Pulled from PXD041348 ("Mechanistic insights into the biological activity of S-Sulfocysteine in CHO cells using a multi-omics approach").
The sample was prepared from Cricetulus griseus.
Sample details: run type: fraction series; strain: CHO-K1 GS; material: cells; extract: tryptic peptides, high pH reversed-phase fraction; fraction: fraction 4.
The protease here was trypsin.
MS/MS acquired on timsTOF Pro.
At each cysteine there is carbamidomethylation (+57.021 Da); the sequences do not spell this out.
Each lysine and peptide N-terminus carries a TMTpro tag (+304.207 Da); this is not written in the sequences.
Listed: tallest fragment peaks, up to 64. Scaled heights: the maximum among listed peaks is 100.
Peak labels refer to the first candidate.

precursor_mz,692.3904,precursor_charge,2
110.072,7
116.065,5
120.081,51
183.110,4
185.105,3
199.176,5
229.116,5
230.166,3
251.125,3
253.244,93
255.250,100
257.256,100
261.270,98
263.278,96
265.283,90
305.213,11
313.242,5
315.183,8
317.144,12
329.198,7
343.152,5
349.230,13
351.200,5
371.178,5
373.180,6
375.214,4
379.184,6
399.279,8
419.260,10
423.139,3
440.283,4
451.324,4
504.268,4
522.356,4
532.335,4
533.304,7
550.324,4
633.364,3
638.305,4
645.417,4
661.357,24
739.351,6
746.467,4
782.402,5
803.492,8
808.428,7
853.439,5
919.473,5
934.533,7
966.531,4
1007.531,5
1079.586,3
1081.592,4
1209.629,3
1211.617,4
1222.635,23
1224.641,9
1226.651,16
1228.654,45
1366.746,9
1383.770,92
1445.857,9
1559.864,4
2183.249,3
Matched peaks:
- 120.081: immonium F
- 305.213: cleaved tag
- 419.260: b1
- 532.335: b2
- 638.305: y5
- 645.417: b3
- 739.351: y6
- 746.467: b4
- 803.492: b5
- 934.533: b6
- 1081.592: b7
- 1383.770: parent
Likeliest peptide: NLITGMFQR
Certainty: 85%
Could also be: none in contention
PTMs: only the fixed ones; Calculated mass: 1382.7665 Da; Precursor error: -0.2 ppm; Observed mass: 1382.766 Da; Cleavage: one end was not made by the enzyme; Order not fixed by the main ion series: Q8-R9